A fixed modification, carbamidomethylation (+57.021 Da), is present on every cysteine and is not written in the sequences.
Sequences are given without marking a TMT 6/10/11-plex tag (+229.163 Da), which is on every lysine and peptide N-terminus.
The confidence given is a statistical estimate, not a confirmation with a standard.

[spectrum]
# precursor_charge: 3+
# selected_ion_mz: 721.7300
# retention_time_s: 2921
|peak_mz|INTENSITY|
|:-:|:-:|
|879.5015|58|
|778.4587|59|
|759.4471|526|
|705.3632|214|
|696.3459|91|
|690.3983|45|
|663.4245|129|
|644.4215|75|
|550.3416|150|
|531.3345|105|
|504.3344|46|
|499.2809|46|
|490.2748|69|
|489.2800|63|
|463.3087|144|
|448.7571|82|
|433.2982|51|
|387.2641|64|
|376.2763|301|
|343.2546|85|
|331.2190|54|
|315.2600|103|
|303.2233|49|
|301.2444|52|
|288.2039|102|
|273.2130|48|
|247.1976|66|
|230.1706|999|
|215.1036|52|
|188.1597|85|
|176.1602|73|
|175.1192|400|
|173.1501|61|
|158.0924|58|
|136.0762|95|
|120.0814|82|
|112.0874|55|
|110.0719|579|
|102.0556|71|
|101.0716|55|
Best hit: LSTLDHTGTETDLSSK - probable, 90%
Modifications: only the fixed ones | Monoisotopic mass: 2162.1472 Da | Precursor error: +9.7 ppm | Matched intensity: 65% | Bond coverage: 12 of 15 | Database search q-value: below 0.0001 | Source protein: Xin actin-binding repeat-containing protein 2 (Xirp2, Q4U4S6) | Position in protein: 2455-2470 | Order not fixed by the main ion series: S2-T3, G8-E10
Assigned peaks:
* 376.2763 = y1
* 463.3087 = y2
* 550.3416 = y3
* 663.4245 = y4
* 778.4587 = y5
* 879.5015 = y6
* 343.2546 = b1
* 531.3345 = b3
* 644.4215 = b4
* 759.4471 = b5
* 448.7571 = b6++
* 499.2809 = b7++
* 490.2748 = b7-H2O++
* 315.2600 = a1
* 102.0556 = imm. E
* 110.0719 = imm. H
* 230.1706 = cleaved tag

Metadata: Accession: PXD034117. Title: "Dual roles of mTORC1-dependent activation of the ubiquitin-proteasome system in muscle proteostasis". Sample source (organism): Mus musculus. Sample conditions: material: skeletal muscle. The protein sample was treated with trypsin for digestion. The instrument in this experiment was Q Exactive HF.